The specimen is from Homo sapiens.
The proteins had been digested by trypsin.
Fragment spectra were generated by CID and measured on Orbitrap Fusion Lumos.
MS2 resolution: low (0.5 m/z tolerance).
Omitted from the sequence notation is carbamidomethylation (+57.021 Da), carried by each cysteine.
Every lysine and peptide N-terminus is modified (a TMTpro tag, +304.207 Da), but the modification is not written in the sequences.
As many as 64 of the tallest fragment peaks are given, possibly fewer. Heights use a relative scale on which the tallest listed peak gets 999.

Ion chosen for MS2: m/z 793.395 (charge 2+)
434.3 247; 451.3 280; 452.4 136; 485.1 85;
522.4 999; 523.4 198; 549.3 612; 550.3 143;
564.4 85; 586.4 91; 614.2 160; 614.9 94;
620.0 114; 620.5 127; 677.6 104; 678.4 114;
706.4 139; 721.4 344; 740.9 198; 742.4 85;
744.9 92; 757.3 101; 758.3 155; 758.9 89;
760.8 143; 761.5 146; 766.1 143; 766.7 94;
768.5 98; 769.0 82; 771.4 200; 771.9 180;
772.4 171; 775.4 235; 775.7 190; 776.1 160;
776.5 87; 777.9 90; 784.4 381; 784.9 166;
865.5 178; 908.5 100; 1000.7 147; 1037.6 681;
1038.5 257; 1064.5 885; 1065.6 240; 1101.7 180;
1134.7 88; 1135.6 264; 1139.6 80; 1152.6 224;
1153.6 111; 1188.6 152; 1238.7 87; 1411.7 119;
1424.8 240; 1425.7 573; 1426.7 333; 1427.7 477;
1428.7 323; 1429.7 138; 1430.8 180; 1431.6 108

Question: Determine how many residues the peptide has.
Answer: The peptide has 11 residues.

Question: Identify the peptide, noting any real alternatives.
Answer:
1. EDATPMDAYLR [0.99]

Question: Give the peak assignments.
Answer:
m/z 522.4: y4
m/z 1064.5: b7
m/z 1037.6: y9
m/z 549.3: b2
m/z 784.4: precursor-H2O^2
m/z 721.4: b4
m/z 451.3: y3
m/z 1135.6: b8
m/z 1038.5: y9 iso1
m/z 434.3: b1
m/z 1065.6: b7 iso1
m/z 1152.6: y10
m/z 523.4: y4 iso1
m/z 865.5: y7
m/z 550.3: b2 iso1
m/z 620.5: b3
m/z 1411.7: b10
m/z 1153.6: y10 iso1
m/z 768.5: y6